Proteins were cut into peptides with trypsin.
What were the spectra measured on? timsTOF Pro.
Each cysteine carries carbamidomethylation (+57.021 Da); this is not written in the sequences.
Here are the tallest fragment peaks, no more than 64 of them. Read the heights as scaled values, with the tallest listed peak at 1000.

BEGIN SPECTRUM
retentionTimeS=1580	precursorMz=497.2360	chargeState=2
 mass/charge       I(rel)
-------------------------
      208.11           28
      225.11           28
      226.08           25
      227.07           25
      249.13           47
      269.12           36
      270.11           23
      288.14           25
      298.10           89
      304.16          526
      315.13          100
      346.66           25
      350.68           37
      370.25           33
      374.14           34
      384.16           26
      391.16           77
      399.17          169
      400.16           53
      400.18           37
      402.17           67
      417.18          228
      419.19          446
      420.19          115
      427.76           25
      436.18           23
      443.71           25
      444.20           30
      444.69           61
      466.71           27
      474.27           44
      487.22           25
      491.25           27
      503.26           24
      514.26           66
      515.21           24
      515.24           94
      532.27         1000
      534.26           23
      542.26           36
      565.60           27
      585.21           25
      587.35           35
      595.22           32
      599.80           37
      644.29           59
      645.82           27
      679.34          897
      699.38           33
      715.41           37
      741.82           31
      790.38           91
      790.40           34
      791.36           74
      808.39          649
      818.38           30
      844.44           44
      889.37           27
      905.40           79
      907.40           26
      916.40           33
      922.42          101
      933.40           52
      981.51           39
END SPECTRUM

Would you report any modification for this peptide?
No modification to report.

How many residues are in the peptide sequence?
8 amino acid residues.

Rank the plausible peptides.
ANEFLDER (0.99)

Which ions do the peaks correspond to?
298.10 b3-NH3, 304.16 y2, 315.13 b3, 391.16 int NEF, 402.17 y3-NH3, 419.19 y3, 514.26 y4-H2O, 515.24 y4-NH3, 532.27 y4, 679.34 y5, 790.38 y6-H2O, 791.36 y6-NH3, 808.39 y6, 905.40 y7-NH3, 922.42 y7

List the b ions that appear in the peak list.
b3.

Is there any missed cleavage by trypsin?
Missed sites: 0.